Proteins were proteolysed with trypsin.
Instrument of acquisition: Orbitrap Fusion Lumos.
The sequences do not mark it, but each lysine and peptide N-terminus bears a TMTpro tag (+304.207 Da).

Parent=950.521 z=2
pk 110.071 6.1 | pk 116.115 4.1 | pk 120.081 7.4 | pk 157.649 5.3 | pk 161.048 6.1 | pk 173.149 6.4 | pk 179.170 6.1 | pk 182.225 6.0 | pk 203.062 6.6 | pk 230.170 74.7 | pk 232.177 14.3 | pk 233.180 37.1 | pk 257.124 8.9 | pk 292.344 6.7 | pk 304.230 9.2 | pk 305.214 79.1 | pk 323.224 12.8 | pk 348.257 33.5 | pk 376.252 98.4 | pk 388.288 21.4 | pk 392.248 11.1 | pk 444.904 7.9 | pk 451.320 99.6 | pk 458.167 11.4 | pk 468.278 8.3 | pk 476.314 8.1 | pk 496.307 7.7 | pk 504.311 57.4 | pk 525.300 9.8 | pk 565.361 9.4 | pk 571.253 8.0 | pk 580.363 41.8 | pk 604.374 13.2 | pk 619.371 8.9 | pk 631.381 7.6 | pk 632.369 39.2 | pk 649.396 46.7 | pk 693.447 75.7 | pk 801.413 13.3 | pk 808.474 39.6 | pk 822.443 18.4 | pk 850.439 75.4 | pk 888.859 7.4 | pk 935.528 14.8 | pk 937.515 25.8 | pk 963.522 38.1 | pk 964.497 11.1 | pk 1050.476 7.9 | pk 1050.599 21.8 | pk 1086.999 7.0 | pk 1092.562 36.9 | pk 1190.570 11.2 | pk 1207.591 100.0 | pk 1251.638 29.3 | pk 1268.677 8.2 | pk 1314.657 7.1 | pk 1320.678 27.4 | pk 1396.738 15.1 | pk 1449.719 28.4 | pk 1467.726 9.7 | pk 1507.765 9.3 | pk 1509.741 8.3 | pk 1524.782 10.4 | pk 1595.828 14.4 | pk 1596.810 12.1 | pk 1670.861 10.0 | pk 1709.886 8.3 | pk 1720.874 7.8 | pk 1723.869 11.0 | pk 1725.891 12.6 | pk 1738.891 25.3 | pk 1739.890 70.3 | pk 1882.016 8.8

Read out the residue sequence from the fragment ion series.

Neutral precursor mass: 1899.027 Da, from m/z 950.521 at charge 2+.

Starting from water plus a proton (19.018), the y series reads from the C-terminus:
y1 451.320: +432.302 = K(+304.21)
y2 580.363: +129.043 = E
y3 693.447: +113.084 = L/I
y4 808.474: +115.027 = D
y5 937.515: +129.041 = E
y6 1050.599: +113.084 = L/I
y? 1268.677: +218.078 = possibly A + M(+15.99), or M + S
y? 1396.738: +128.061 = Q
y? 1524.782: +128.044 = Q
Step from the last y ion to MH+: 375.25 = A with the terminal +304.21

b series, reading in from the N-terminus, initial value a proton (1.007):
b1 376.252: +375.245 = A with the terminal +304.21
b2 504.311: +128.059 = Q
b3 632.369: +128.058 = Q
b? 850.439: +218.070 = possibly A + M(+15.99), or M + S
b? 963.522: +113.083 = L/I
b? 1092.562: +129.040 = E
b? 1207.591: +115.029 = D
b? 1320.678: +113.087 = L/I
b? 1449.719: +129.041 = E
MH+ - H2O - last b ion: 432.31 = K(+304.21)

Partial sequence: AQQ[218.070 Da]LEDLEK. Read L as L or I.

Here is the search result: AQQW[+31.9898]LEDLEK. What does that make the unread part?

The gap of 218.070 is W[+31.9898], calculated 218.069.
Total: 1899.023 Da calculated, 1899.027 Da from the precursor.

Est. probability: 0.90
Explained peaks:
y1 451.320
y2 580.363
y3 693.447
y4 808.474
y5 937.515
y6 1050.599
y7 1268.677
y8 1396.738
y9 1524.782
b1 376.252
b2 504.311
b3 632.369
b4 850.439
b5 963.522
b6 1092.562
b7 1207.591
b8 1320.678
b9 1449.719
y7-NH3 1251.638
y9-NH3 1507.765
b7-NH3 1190.570
a1 348.257
a2 476.314
a3 604.374
a4 822.443
a5 935.528
QQ internal 257.124
intact tag 305.214